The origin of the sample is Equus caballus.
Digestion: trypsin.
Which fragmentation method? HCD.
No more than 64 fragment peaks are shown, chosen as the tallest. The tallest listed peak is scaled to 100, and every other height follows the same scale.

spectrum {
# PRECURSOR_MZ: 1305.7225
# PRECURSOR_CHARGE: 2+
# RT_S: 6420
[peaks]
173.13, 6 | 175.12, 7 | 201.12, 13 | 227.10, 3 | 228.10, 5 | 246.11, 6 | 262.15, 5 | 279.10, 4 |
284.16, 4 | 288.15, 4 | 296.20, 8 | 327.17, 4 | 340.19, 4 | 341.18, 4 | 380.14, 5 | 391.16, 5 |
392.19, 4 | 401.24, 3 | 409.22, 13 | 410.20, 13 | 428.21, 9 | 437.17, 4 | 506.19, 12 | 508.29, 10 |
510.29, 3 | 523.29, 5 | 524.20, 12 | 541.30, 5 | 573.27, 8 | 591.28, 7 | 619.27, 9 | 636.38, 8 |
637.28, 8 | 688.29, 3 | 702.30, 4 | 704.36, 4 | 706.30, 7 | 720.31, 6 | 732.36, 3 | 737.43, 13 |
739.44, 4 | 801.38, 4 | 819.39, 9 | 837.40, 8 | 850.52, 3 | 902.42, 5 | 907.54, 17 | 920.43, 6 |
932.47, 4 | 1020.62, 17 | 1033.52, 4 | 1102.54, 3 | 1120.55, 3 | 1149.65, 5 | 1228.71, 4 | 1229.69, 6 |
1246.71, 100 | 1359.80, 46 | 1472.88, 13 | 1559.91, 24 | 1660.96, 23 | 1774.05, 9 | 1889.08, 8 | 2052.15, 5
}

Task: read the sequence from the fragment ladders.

Precursor m/z = 1305.7225, charge = 2+, neutral mass = 2609.430 Da.

Beginning at water plus a proton (19.018), read the y ions from the C-terminus:
y1 175.12: +156.10 = R
y2 262.15: +87.03 = S
y3 409.22: +147.07 = F
y4 508.29: +99.07 = V
y5 636.38: +128.09 = K
y6 737.43: +101.05 = T
y7 850.52: +113.09 = L/I
y8 907.54: +57.02 = G
y9 1020.62: +113.08 = L/I
y10 1149.65: +129.03 = E
y11 1246.71: +97.06 = P
y12 1359.80: +113.09 = L/I
y13 1472.88: +113.08 = L/I
y14 1559.91: +87.03 = S
y15 1660.96: +101.05 = T
y16 1774.05: +113.09 = L/I
y17 1889.08: +115.03 = D
y18 2052.15: +163.07 = Y
Beyond the last y ion, up to the whole peptide (MH+): 558.29 = residues not identified by this step

b ladder (N-terminus first), start = proton (1.007):
b2 201.12: +200.11 = possibly L/I + S, or T + V
b4 401.24: +200.12 = possibly L/I + S, or T + V
b? 837.40: +436.16 = residues not identified by this step

The complement of y 2052.15 lies 158.05 from b 401.24: possibly A + S, or G + T

Reading, N- to C-terminus: [200.11][200.12][158.05]YDLTSLLPELGLTKVFSR (unresolved stretches are given as masses). Read L as L or I.

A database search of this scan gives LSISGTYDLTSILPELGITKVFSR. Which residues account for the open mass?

200.11 = LS (calculated 200.116)
200.12 = IS (calculated 200.116)
158.05 = GT (calculated 158.069)
Calculated mass 2609.432 Da; observed 2609.430 Da.

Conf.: very strong
Matched peaks:
m/z 173.13: a2
m/z 175.12: y1
m/z 201.12: b2
m/z 227.10: int(PE)
m/z 228.10: int(SGT-H2O)
m/z 246.11: int(SGT)
m/z 262.15: y2
m/z 279.10: int(YD)
m/z 288.15: int(SIS)
m/z 296.20: b3-H2O
m/z 340.19: int(LPE)
m/z 380.14: int(TYD)
m/z 392.19: y3-NH3
m/z 401.24: b4
m/z 409.22: y3
m/z 437.17: int(GTYD)
m/z 508.29: y4
m/z 510.29: int(PELGI)
m/z 541.30: b6-H2O
m/z 636.38: y5
m/z 704.36: b7-H2O
m/z 737.43: y6
m/z 819.39: b8-H2O
m/z 837.40: b8
m/z 850.52: y7
m/z 907.54: y8
m/z 932.47: b9-H2O
m/z 1020.62: y9
m/z 1033.52: b10-H2O
m/z 1120.55: b11-H2O
m/z 1149.65: y10
m/z 1228.71: y11-H2O
m/z 1229.69: y11-NH3
m/z 1246.71: y11
m/z 1359.80: y12
m/z 1472.88: y13
m/z 1559.91: y14
m/z 1660.96: y15
m/z 1774.05: y16
m/z 1889.08: y17
m/z 2052.15: y18